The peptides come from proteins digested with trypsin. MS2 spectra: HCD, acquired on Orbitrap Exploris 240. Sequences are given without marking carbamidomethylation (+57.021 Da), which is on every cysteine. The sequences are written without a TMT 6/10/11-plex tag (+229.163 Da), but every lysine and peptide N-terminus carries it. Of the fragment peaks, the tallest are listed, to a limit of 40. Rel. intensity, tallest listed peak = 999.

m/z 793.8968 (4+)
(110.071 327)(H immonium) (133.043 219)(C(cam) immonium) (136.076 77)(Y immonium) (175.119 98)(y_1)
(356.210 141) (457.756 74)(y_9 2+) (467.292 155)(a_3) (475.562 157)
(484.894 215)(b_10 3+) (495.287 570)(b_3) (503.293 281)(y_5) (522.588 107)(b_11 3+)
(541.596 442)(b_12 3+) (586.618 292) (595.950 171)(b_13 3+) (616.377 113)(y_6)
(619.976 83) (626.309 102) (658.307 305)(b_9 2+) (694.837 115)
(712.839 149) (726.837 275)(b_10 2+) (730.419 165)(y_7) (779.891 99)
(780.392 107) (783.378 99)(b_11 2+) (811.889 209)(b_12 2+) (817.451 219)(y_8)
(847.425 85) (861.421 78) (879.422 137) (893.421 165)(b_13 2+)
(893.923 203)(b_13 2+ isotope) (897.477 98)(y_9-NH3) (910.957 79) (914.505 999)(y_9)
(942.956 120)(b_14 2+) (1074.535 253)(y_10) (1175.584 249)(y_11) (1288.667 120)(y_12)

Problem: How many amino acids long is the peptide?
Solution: It has 26 residues.

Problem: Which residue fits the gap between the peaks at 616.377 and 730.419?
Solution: The spacing of 114.042 matches asparagine (N), whose residue mass is 114.043.

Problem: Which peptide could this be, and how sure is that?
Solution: AGHPFM[+15.9949]WNEHLGYVLTCPSNLGTGLR
Est. probability: 98%